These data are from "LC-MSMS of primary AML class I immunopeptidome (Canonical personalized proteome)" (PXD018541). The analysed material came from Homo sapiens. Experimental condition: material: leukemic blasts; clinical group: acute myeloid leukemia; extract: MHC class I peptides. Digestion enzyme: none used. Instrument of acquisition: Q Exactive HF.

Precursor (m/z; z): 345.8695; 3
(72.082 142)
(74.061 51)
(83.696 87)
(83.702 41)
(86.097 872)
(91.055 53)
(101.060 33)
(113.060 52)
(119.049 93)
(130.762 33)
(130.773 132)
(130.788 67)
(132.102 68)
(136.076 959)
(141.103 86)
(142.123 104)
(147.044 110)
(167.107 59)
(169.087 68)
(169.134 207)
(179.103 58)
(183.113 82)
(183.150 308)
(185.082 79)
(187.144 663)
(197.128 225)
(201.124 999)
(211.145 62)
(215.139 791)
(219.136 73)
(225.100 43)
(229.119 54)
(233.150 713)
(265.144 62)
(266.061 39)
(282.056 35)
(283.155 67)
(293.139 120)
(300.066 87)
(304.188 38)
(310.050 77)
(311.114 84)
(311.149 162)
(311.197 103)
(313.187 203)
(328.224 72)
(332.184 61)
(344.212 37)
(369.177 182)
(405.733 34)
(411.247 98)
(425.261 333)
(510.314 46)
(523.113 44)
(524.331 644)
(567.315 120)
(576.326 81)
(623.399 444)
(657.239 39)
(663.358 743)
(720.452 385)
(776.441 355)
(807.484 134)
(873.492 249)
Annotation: 132.102 y1 +I | 425.261 y3 +HR | 524.331 y4 +V | 623.399 y5 +V | 720.452 y6 +P | 807.484 y7 +S | 229.119 b2 +DI | 201.124 a2 | 72.082 imm. V | 86.097 imm. L/I
Peptide: DISPVVHRI, probability 99%
Monoisotopic mass: 1034.5873 Da
Bonds covered: 6 of 8
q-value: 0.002
Protein: Membrane progestin receptor alpha (PAQR7, Q86WK9)
Organism: Homo sapiens
Measured neutral mass: 1034.587 Da
Residues the ladder does not order: D1-I2, H7-R8